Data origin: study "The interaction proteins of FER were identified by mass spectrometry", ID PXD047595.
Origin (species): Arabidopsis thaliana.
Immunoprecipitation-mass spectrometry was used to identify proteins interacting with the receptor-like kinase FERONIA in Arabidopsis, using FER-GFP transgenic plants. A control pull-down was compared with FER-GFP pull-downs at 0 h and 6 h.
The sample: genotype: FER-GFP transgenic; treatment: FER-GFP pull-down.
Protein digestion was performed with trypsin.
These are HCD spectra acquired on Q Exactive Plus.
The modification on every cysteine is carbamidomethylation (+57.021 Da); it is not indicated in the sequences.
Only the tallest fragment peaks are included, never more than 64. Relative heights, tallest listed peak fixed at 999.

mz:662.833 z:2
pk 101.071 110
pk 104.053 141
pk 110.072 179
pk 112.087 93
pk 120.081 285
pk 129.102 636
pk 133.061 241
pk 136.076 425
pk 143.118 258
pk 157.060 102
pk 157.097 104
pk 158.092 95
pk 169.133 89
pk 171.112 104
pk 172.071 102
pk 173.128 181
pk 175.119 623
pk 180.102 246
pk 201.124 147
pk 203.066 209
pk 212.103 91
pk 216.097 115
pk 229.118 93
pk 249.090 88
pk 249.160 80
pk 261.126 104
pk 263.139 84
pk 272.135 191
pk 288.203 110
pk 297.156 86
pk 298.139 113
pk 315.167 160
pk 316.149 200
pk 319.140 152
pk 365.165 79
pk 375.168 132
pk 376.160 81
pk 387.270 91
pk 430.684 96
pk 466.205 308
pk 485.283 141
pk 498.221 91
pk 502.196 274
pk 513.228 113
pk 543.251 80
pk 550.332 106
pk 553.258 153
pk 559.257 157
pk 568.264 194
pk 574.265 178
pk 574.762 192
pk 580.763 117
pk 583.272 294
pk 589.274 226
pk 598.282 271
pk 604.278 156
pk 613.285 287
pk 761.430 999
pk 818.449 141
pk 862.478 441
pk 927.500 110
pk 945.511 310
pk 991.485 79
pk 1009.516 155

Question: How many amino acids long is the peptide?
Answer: A total of 11 residues.

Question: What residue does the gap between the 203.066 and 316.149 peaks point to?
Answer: The peaks are 113.083 apart, matching leucine or isoleucine (L/I) with residue mass 113.084.

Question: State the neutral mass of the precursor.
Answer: Using (m/z − 1.00728) × 2, the mass is 1323.651 Da.

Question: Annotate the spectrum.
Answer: y1 = 175.12, y2 = 288.20, y3 = 387.27, y4 = 550.33, y6 = 761.43, y7 = 862.48, y8 = 1009.52, b2 = 203.07, b3 = 316.15, y1-NH3 = 158.09, y8-CH4SO = 945.51, b3-H2O = 298.14, int PNY = 375.17, Imm-M = 104.05, Imm-R-NH3 = 112.09, Imm-Y = 136.08

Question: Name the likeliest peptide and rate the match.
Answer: SDIM(ox)TPNYVLR
How sure: 0.99

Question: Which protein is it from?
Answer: U-box domain-containing protein 12 (PUB12, Q9ZV31), residues 306 to 316.

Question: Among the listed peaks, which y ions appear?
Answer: y1, y2, y3, y4, y6, y7 and y8.